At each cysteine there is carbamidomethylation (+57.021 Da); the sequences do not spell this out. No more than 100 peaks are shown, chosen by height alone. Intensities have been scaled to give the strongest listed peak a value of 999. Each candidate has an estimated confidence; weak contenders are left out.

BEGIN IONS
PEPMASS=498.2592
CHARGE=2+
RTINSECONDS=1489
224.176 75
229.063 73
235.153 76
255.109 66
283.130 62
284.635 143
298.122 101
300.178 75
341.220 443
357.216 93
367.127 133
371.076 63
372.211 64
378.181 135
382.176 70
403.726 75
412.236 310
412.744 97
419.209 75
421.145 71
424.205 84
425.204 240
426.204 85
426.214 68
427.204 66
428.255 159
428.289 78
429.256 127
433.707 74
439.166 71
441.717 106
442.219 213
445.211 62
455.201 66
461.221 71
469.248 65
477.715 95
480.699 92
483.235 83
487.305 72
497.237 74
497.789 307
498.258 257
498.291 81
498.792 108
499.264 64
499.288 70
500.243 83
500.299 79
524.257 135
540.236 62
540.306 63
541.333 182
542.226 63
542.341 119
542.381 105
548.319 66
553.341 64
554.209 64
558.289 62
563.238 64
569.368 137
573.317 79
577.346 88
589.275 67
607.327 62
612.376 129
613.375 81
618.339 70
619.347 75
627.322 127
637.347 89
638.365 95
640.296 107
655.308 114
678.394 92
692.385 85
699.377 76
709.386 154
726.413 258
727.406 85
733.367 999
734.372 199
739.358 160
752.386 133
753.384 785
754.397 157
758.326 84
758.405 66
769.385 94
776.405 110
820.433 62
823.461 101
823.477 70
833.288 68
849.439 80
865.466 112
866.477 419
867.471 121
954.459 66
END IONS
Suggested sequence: DGPNALSPPK
Estimated probability: 0.99
Modified residues: none
Formula: C43H70N12O15
Monoisotopic mass: 994.5084 Da
Precursor error: -4.5 ppm
Matched intensity: 18%
Bond coverage: 6 of 9
Stretches of unproven order: D1-G2, P8-K10
Annotation: y3 at 341.22, y4 at 428.26, y5 at 541.33, y6 at 612.38, y7 at 726.41, y8 at 823.46, y8^2 at 412.24, b7 at 655.31, y7-NH3 at 709.39, y8-NH3^2 at 403.73, b4-NH3 at 367.13, y5 iso1 at 542.34, y6 iso1 at 613.38

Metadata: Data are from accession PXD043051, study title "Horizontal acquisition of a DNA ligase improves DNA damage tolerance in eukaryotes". Source organism: Adineta vaga. Sample conditions: material: whole animal soluble protein extract. The digestion used trypsin. MS used: timsTOF Pro.